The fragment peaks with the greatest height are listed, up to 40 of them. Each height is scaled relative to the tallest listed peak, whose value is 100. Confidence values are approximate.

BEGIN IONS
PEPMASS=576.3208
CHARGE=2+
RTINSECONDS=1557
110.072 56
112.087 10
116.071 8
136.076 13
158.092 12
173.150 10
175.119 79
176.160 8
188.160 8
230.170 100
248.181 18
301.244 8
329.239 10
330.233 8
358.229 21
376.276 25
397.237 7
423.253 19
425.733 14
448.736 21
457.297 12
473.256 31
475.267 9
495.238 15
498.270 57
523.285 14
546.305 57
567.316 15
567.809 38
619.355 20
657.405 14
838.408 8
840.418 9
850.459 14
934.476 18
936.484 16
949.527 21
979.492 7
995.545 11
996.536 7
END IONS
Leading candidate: [+229.1629]-QDVVNAVR, carrying a sodium ion in place of a proton (+21.982 Da) at an undetermined site - very weak, 35%
Fragment assignments: cleaved tag = 230.170 | y1 = 175.119 | prec-NH3++ = 567.809 | b1 = 358.229 | prec-H2O++ = 567.316 | b2 = 495.238 | y6 = 657.405 | y1-NH3 = 158.092 | imm(R-NH3) = 112.087 | a1 = 330.233

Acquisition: Species sampled: Homo sapiens. Experimental condition: run type: fraction series; material: corneal stroma tissue (surgical lenticule); clinical group: myopia; tmt channels: low myopia (3 pools) and high myopia (3 pools); fraction: fraction 5. Digestion enzyme: trypsin. Instrument: Q Exactive (fragmentation by HCD).